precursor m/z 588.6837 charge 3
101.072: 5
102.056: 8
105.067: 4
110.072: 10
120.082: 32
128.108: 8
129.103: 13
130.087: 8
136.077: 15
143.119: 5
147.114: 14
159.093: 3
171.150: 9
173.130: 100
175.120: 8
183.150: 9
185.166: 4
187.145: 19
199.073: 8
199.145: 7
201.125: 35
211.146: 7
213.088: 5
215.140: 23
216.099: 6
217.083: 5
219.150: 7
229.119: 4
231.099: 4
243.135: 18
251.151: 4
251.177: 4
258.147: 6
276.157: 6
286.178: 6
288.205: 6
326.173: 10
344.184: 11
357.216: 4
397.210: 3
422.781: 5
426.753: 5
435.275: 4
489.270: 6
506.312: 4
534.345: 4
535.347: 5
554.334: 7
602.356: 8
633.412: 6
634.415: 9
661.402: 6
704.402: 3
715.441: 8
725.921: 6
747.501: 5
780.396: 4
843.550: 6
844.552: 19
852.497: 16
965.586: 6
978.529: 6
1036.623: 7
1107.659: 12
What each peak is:
147.114	y1
276.157	y2
489.270	y4
602.356	y5
715.441	y6
852.497	y7
426.753	y7^2+
965.586	y8
1036.623	y9
1107.659	y10
554.334	y10^2+
661.402	y12^2+
725.921	y13^2+
201.125	b2
129.103	y1-18
130.087	y1-17
258.147	y2-18
357.216	y3-18
173.130	a2
187.145	int. TI-28
213.088	int. ET-18
215.140	int. TI
229.119	int. VE
231.099	int. ET
243.135	int. IE
251.151	int. IH
286.178	int. TIA
326.173	int. IET-18
344.184	int. IET
435.275	int. AIHL
102.056	immonium E
110.072	immonium H
Likeliest peptide: SIIETIAAIHLLNVEK (prob. 99%)
Chemical formula: C80H138N20O24
Monoisotopic mass: 1763.0193 Da
Mass error: +5.7 ppm
Intensity explained: 64%
Protein: Protein kinase domain-containing protein (CAALFM_CR07700WA, A0A1D8PTJ6)
Protein's organism: Candida albicans
Observed mass: 1763.029 Da
Residues whose order the peaks leave open: S1-I2, T5-I6, N13-V14

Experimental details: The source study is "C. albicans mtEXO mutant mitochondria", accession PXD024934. The sample derives from Candida albicans. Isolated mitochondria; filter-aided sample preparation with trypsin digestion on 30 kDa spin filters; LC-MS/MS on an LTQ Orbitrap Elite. Sample details: material: isolated mitochondria; extract: FASP trypsin digest. The protease used was trypsin. The instrument was LTQ Orbitrap Elite, and the fragmentation method was HCD.